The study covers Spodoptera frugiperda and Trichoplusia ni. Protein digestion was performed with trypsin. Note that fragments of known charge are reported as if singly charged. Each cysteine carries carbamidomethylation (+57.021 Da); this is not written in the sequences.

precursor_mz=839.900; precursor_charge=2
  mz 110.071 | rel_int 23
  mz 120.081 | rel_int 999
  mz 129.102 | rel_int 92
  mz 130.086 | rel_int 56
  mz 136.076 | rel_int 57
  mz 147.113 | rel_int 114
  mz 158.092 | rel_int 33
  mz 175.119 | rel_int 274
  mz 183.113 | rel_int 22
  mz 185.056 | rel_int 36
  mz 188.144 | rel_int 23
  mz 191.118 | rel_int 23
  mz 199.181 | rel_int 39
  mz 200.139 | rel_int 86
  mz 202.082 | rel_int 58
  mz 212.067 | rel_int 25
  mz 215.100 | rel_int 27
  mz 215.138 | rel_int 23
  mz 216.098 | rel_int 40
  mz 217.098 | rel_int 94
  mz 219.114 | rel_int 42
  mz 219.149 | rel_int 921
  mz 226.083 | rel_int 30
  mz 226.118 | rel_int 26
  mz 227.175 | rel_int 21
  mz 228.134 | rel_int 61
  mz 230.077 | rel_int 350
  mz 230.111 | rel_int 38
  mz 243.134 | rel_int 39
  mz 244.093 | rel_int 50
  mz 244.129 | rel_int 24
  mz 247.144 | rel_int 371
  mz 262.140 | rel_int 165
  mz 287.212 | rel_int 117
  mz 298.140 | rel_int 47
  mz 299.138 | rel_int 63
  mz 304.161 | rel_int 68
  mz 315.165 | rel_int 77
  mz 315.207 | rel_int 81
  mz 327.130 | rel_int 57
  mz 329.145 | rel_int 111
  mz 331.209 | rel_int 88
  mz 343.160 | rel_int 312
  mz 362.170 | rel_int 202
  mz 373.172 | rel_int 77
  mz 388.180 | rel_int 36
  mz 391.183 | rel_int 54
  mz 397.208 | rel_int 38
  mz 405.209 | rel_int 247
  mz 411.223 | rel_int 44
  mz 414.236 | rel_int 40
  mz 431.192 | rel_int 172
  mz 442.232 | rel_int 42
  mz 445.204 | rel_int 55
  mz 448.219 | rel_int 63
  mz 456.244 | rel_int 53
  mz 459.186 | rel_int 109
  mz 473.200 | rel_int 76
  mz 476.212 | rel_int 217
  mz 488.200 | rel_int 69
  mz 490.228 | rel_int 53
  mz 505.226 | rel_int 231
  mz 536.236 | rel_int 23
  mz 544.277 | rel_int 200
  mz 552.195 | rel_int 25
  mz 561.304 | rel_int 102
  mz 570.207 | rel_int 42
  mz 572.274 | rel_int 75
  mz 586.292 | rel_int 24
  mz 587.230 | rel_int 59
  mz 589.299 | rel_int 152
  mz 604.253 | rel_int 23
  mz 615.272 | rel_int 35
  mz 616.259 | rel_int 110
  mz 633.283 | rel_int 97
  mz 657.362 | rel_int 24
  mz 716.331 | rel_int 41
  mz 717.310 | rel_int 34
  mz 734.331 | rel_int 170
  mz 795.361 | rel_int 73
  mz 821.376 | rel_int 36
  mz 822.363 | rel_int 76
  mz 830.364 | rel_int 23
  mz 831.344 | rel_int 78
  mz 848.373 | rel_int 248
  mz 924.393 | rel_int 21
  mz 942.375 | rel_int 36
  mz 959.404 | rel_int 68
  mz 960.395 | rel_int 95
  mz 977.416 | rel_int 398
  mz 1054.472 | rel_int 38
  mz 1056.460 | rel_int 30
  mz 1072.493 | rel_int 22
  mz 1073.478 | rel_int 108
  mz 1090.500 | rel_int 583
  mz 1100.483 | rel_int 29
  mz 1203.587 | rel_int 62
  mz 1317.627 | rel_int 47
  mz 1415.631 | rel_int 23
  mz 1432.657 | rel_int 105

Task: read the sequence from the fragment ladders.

The precursor m/z of 839.900 at charge 2+ translates to a neutral mass of 1677.785 Da.

y ions, from the C-terminus, starting at water plus a proton (19.018):
y1 147.113: +128.095 = K
y2 262.140: +115.027 = D
y3 391.183: +129.043 = E
y4 505.226: +114.043 = N
y5 633.283: +128.057 = Q
y6 734.331: +101.048 = T
y7 848.373: +114.042 = N
y8 977.416: +129.043 = E
y9 1090.500: +113.084 = L/I
y10 1203.587: +113.087 = L/I
y11 1317.627: +114.040 = N
y12 1432.657: +115.030 = D
From the end of the y ladder to the whole peptide (MH+): 246.14 = a gap (could be F + V, in either order)

b series from the N-terminal end, starting value H+ (1.007):
b2 247.144: +246.137 = a gap (could be F + V, in either order)
b3 362.170: +115.026 = D
b4 476.212: +114.042 = N
b5 589.299: +113.087 = L/I

Combined: <gap 246.137>DNLLENTQNEDK. These steps give only the mass of each gap. I and L are not distinguished.

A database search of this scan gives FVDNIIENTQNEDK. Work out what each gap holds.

Gap 246.137 -> FV (246.137)
Calculated mass 1677.785 Da; observed 1677.785 Da.

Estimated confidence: 0.99
Explained peaks: immonium F (120.081); a2 (219.149); y9 (1090.500); y8 (977.416); b2 (247.144); DN internal (230.077); DNI internal (343.160); y7 (848.373); y4 (505.226); b4 (476.212); b3 (362.170); y6 (734.331); y2 (262.140); b5 (589.299); y1 (147.113); VDN internal (329.145); y5-NH3 (616.259); b4-NH3 (459.186); y9-NH3 (1073.478); y12 (1432.657); a5 (561.304); y5 (633.283); y8-NH3 (960.395); y1-H2O (129.102); NI-CO internal (200.139); y7-NH3 (831.344); y3-H2O (373.172); ENTQ internal (473.200); b5-NH3 (572.274); y4-NH3 (488.200); y8-H2O (959.404); a4 (448.219); y10 (1203.587); NI internal (228.134); DN-CO internal (202.082); y1-NH3 (130.086); y3 (391.183); DNII internal (456.244); EN internal (244.093); y11 (1317.627); VDNI internal (442.232); NT internal (216.098); IE internal (243.134); II-CO internal (199.181); y5-H2O (615.272); y6-NH3 (717.310); EN-H2O internal (226.083); y2-H2O (244.129); y7-H2O (830.364); IE-CO internal (215.138); y12-NH3 (1415.631); y9-H2O (1072.493); II internal (227.175)